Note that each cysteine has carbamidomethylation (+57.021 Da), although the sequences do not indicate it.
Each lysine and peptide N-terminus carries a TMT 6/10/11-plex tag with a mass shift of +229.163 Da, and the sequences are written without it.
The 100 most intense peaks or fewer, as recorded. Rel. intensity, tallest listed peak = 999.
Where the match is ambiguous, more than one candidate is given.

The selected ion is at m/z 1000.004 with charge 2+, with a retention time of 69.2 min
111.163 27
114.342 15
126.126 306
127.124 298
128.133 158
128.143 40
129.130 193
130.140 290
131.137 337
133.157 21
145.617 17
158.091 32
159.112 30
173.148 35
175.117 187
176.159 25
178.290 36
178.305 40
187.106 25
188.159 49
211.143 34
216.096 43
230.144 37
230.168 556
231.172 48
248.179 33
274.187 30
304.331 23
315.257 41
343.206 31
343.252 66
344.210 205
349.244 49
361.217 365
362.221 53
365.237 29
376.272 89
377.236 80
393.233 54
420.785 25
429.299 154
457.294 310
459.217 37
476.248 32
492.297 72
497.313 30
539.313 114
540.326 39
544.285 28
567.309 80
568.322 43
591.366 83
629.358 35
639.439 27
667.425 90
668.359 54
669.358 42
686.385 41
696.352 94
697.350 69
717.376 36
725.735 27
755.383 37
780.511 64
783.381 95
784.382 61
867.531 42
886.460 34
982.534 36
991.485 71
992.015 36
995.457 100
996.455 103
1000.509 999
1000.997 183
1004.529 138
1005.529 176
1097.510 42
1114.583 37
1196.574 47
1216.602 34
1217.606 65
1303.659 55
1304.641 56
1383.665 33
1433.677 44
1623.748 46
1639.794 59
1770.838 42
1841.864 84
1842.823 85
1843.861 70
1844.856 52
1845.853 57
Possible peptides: {"FW[Trp->Kynurenin]ESPDTVSQLDSVR": 0.90}
Chemical formula: C85[13C]4H136N21[15N]O30 | Monoisotopic mass: 1997.9897 Da | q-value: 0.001 | From protein: SWI/SNF complex subunit SMARCC1 (Smarcc1, P97496) | Measured neutral mass: 1997.993 Da | Residues the ladder does not order: P5-D6, T7-S9, Q10-L11
Peak assignments: 175.117 [y1+]; 274.187 [y2+]; 361.217 [y3+]; 476.248 [y4+]; 717.376 [y6+]; 1004.529 [y9+]; 1216.602 [y11+]; 1303.659 [y12+]; 377.236 [b1+]; 567.309 [b2+]; 696.352 [b3+]; 783.381 [b4+]; 995.457 [b6+]; 158.091 [y1-NH3+]; 343.206 [y3-H2O+]; 459.217 [y4-NH3+]; 886.460 [y8-NH3+]; 349.244 [a1+]; 539.313 [a2+]; 668.359 [a3+]; 755.383 [a4+]; 991.485 [parent-NH3++]; 230.168 [tag ion]; 126.126 [reporter ion]; 127.124 [reporter ion]; 128.133 [reporter ion]; 129.130 [reporter ion]; 130.140 [reporter ion]; 131.137 [reporter ion]; 231.172 [tag ion isotope]; 362.221 [y3+ isotope]; 669.358 [a3+ isotope]; 697.350 [b3+ isotope]; 784.382 [b4+ isotope]; 996.455 [b6+ isotope]

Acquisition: Species in the dataset: Homo sapiens and Mus musculus. Conditions of this sample: method: TMT isobaric labelling, high pH reversed-phase fractionation, nanoLC-MS/MS DDA; fraction: fraction 11. Proteolytic enzyme: trypsin. Tandem mass spectra were obtained by HCD.